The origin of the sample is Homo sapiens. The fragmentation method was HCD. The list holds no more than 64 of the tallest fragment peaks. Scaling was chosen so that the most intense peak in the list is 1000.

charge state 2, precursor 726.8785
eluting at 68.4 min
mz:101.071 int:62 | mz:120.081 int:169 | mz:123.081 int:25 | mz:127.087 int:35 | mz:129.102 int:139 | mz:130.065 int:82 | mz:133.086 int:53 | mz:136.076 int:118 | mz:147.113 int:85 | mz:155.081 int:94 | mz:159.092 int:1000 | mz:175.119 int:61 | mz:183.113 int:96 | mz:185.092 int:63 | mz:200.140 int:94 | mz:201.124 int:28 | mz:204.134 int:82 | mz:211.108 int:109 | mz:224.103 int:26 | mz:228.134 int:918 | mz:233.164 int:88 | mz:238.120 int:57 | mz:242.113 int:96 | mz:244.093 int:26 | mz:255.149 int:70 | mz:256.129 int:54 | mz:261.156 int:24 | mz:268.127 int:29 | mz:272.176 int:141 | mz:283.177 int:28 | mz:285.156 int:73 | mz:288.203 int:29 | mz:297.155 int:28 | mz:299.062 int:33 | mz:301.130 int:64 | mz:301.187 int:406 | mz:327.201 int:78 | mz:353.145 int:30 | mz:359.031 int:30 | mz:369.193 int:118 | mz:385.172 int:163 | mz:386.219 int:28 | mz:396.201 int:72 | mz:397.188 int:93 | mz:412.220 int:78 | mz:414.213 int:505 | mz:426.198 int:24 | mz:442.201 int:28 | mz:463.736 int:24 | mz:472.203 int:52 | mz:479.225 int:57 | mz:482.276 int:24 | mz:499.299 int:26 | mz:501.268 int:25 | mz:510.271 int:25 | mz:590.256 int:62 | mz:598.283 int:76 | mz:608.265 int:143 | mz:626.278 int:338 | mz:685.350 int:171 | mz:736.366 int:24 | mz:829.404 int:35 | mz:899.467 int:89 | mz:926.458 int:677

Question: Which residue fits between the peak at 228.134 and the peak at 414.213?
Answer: The match is tryptophan (W): gap 186.079, residue mass 186.079.

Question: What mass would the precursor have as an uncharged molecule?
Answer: 1451.742 Da, found by subtracting 1.00728 from the m/z and multiplying the difference by 2.

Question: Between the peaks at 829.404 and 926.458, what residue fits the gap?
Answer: Spacing 97.054 -> proline (P), residue mass 97.053.

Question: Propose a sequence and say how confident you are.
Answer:
1. LNWLPGSPSAEPGK (prob. 0.99)

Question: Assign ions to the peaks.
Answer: y1 147.11, y2 204.13, y3 301.19, y5 501.27, y7 685.35, y9 829.40, y10 926.46, y10^2+ 463.74, b2 228.13, b3 414.21, y1-18 129.10, y3-18 283.18, y4-18 412.22, b2-17 211.11, b3-18 396.20, b3-17 397.19, b4-17 510.27, a2 200.14, a3 386.22, PG-28 internal 127.09, PG internal 155.08, SP internal 185.09, PGS-18 internal 224.10, PSA-18 internal 238.12, PGS internal 242.11, PSA internal 256.13, NW internal 301.13, PSAE internal 385.17, PGSPS internal 426.20, imm(W) 159.09